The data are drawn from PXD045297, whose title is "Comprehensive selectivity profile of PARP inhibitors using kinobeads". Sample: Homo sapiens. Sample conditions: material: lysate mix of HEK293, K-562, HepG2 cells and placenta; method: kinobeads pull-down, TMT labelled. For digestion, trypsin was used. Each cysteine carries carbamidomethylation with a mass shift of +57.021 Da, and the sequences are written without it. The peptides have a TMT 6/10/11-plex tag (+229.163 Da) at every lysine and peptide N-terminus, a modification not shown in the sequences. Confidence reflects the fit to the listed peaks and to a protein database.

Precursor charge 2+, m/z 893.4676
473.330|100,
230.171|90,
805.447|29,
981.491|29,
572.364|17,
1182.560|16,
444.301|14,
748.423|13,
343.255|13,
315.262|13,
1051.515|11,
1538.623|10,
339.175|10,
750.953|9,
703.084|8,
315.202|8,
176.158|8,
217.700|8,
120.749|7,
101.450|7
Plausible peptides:
1) LTQYMDGSGMPK (confidence 0.99)
Molecular formula: C72[13C]8H130N16[15N]2O23S2
Mass error: -0.0 ppm
Explained intensity: 82%
Backbone bonds with an ion: 8 of 11
Protein: Calcium/calmodulin-dependent protein kinase type II subunit delta (CAMK2D, Q13557)
Location: 434-445
Protein's organism: Homo sapiens
Neutral mass: 1784.921 Da
Peak labels:
473.330|100 [y2],
230.171|90 [cleaved tag],
805.447|29 [y6],
981.491|29 [b6],
572.364|17 [b3],
1182.560|16 [b9],
444.301|14 [b2],
748.423|13 [y5],
343.255|13 [b1],
315.262|13 [a1],
1051.515|11 [y8],
1538.623|10 [none],
339.175|10 [none],
750.953|9 [none],
703.084|8 [none],
315.202|8 [none],
176.158|8 [none],
217.700|8 [none],
120.749|7 [none],
101.450|7 [none]